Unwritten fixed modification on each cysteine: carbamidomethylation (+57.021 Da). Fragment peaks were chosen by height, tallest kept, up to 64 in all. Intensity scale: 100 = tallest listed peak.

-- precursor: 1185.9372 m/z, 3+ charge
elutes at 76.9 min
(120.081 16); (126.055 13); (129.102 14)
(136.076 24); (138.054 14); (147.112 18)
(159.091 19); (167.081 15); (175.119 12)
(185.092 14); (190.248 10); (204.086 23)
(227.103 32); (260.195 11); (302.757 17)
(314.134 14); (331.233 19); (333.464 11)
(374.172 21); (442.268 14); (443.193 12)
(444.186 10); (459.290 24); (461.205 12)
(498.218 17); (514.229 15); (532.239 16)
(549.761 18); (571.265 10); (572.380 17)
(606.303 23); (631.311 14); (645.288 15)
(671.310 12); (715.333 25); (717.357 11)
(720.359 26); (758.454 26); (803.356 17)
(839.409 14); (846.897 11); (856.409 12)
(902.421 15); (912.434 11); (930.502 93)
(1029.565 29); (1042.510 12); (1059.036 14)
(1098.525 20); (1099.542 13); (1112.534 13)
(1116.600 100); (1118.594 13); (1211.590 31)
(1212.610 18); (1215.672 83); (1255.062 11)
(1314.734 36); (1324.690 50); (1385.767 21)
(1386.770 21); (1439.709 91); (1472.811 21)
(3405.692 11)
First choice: TGPESSRPNTALLDPSSPEFSAVVSVGDWLQAIK
Estimated probability: 99%
Alternative assignments: none found
Modified residues: none
Chemical formula: C157H247N41O53
Theoretical neutral mass: 3554.7893 Da
Intensity explained: 77%
Bonds covered: 18 of 33
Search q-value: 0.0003
Protein match: receptor protein-tyrosine kinase (Epha4, D3ZZK3)
Protein's organism: Rattus norvegicus
Ion assignments:
* 147.11 = y1
* 260.20 = y2
* 331.23 = y3
* 459.29 = y4
* 572.38 = y5
* 758.45 = y6
* 930.50 = y8
* 1029.57 = y9
* 1116.60 = y10
* 1215.67 = y11
* 1314.73 = y12
* 1385.77 = y13
* 1472.81 = y14
* 1059.04 = y20++
* 715.33 = b7
* 1098.53 = b11
* 549.76 = b11++
* 1211.59 = b12
* 606.30 = b12++
* 1324.69 = b13
* 1439.71 = b14
* 720.36 = b14++
* 1042.51 = b20++
* 129.10 = y1-H2O
* 442.27 = y4-NH3
* 846.90 = b17-H2O++
* 1112.53 = b22-H2O++
* 167.08 = internal-PS-H2O
* 185.09 = internal-PS
* 227.10 = internal-PE
* 314.13 = internal-PES
* 374.17 = internal-PEF
* 461.21 = internal-SPEF
* 498.22 = internal-PSSPE
* 532.24 = internal-PEFSA
* 631.31 = internal-PEFSAV
* 645.29 = internal-PSSPEF
* 120.08 = imm(F)
* 159.09 = imm(W)
* 1386.77 = y13 13C

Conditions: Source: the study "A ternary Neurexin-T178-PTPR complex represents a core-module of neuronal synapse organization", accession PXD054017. Organisms in this study: Mus musculus and Rattus norvegicus. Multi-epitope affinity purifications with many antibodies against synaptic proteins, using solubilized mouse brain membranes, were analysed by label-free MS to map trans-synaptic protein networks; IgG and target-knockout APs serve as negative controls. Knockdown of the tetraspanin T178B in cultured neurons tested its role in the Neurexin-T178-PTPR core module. The peptides result from digestion with trypsin.